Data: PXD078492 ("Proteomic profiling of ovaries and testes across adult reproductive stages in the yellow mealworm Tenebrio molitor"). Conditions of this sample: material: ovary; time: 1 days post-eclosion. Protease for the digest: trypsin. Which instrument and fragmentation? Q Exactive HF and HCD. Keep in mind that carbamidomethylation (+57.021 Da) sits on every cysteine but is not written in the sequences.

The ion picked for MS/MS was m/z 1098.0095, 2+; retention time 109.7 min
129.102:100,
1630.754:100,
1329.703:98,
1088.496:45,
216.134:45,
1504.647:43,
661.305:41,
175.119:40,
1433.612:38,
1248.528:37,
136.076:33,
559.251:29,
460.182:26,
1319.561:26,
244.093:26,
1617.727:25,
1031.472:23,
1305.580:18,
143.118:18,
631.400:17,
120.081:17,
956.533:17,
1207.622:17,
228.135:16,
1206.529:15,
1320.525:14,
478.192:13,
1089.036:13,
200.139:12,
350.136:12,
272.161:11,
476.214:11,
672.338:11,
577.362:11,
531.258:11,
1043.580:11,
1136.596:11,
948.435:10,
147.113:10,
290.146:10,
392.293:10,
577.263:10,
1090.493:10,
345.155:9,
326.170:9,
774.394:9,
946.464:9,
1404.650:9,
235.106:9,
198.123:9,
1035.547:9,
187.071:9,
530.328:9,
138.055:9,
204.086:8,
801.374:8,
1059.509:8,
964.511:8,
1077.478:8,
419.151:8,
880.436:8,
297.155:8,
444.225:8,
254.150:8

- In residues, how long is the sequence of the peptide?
  Residue count: 17.

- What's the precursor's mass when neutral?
  2194.004 Da, where the mass equals 2 times (m/z − 1.00728).

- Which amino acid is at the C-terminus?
  Arginine (R)

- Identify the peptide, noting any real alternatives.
  EGYSKPEVVEEFYNYWR (confidence 99%)

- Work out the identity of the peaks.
  - y1, 175.12
- y5, 801.37
- y6, 948.44
- y7, 1077.48
- y8, 1206.53
- y9, 1305.58
- y10, 1404.65
- y12, 1630.75
- b2, 187.07
- b3, 350.14
- b4-H2O, 419.15
- int(PEV), 326.17
- F immonium, 120.08
- Y immonium, 136.08

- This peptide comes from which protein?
  Uncharacterized protein (GEV33_014427, A0A8J6H608), residues 64 to 80; it is shared, with other genes numbering 1.

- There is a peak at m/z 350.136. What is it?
  m/z 350.136 is b3: the first 3 residues (EGY), charge 1+.